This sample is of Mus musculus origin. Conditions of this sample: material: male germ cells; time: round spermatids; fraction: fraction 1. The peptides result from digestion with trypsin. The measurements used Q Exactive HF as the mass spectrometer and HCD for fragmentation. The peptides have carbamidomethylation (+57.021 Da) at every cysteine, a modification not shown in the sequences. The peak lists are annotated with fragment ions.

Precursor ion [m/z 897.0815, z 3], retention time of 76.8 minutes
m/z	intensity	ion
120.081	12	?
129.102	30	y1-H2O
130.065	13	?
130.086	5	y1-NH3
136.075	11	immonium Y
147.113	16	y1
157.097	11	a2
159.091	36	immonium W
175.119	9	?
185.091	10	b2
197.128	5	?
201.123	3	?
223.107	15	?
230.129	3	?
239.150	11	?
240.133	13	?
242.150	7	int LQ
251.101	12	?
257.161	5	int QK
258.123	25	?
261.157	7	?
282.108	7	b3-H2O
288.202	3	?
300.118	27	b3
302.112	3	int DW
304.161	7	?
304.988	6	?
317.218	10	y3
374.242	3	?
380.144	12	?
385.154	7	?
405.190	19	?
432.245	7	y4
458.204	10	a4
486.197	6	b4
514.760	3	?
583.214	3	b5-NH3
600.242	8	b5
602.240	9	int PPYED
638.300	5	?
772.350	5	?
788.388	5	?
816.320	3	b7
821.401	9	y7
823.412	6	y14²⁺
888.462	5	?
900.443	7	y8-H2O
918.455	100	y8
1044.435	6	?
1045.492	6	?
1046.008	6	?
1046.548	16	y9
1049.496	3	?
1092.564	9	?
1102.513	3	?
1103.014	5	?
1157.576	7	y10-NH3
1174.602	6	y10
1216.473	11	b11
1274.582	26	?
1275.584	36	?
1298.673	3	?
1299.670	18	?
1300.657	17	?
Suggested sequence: PSDWNSELDGDWLQKPPYEDGLK
How sure: 99%
Share of listed intensity explained: 53%; Cleavages seen: 14 of 22; Source protein: Calreticulin-3 (Calr3, Q9D9Q6); Species: Mus musculus; Measured neutral mass: 2688.223 Da